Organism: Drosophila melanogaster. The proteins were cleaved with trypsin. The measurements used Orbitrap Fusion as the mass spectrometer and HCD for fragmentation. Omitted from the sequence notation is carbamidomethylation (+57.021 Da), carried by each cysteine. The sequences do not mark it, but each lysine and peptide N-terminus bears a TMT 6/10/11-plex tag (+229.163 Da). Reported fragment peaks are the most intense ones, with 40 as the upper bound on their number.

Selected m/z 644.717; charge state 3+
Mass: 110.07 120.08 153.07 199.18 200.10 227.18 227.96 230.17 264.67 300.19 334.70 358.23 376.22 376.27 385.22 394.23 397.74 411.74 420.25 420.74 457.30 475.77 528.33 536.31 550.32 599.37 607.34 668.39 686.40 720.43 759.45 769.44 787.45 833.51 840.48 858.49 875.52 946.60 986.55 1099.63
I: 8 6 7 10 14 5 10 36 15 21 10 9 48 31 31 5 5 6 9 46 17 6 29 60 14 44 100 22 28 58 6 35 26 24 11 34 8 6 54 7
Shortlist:
#1 QVAASTAQLLIACK (99%)
Chemical formula: C79[13C]8H152N20[15N]2O24S | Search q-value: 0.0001 | Taxon: Drosophila melanogaster
Peak identities: 199.18 int LL-CO; 200.10 int AQ; 227.18 int LL; 230.17 intact tag; 358.23 b1; 376.27 y1; 457.30 b2; 528.33 b3; 536.31 y2; 599.37 b4; 607.34 y3; 668.39 b5-H2O; 686.40 b5; 720.43 y4; 759.45 a6; 769.44 b6-H2O; 787.45 b6; 833.51 y5; 840.48 b7-H2O; 858.49 b7; 946.60 y6; 986.55 b8; 1099.63 b9